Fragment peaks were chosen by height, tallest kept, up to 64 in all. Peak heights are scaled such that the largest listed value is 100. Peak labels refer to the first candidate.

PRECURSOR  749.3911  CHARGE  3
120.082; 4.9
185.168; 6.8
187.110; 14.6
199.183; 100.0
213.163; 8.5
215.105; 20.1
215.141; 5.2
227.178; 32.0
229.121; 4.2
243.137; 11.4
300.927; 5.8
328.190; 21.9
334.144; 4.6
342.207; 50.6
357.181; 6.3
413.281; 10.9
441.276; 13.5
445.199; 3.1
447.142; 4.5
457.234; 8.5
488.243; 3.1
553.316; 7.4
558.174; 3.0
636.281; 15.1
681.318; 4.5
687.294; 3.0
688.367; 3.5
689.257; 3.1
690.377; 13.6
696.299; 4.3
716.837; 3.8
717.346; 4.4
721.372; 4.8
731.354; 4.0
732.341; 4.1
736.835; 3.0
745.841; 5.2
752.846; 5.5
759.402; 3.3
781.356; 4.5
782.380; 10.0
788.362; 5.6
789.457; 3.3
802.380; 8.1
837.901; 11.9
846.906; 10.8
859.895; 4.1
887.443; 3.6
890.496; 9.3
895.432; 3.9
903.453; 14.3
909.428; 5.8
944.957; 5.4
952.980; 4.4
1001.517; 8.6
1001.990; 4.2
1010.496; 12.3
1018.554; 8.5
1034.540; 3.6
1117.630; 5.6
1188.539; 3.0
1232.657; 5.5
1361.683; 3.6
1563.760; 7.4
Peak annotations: 553.32 is y5, 690.38 is y6 +H, 890.50 is y8 +TV, 1018.55 is y9 +Q, 1117.63 is y10 +V, 1232.66 is y11 +D, 1563.76 is y14 +SDE, 782.38 is y14++, 846.91 is y15++ +E, 903.45 is y16++ +L, 952.98 is y17++ +V, 1010.50 is y18++ +D, 227.18 is b2 +LI, 342.21 is b3 +D, 441.28 is b4 +V, 837.90 is y15-H2O++, 1001.99 is y18-NH3++, 199.18 is a2, 413.28 is a4, 185.17 is internal VL-CO, 187.11 is internal DV-CO, 213.16 is internal VL, 215.11 is internal DV, 215.14 is internal LE-CO, 229.12 is internal ID, 243.14 is internal LE, 328.19 is internal IDV, 445.20 is internal LESD, 447.14 is internal SDED, 457.23 is internal DVLE, 488.24 is internal VHHN
Candidates:
1) LIDVLESDEDVQTVHHNVAL (0.99)
Modifications: none
Formula: C97H156N26O35
Precursor error: +12.8 ppm
Share of listed intensity explained: 74%
Neutral mass: 2245.151 Da
Order not fixed by the main ion series: S7-E9, T13-V14, H16-L20

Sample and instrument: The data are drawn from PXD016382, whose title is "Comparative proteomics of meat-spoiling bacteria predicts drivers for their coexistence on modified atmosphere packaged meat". The sample: material: bacterial cells; medium: meat simulation medium; time: exponential growth phase. Proteolysis: trypsin. Spectra were recorded on Q Exactive HF-X using HCD fragmentation.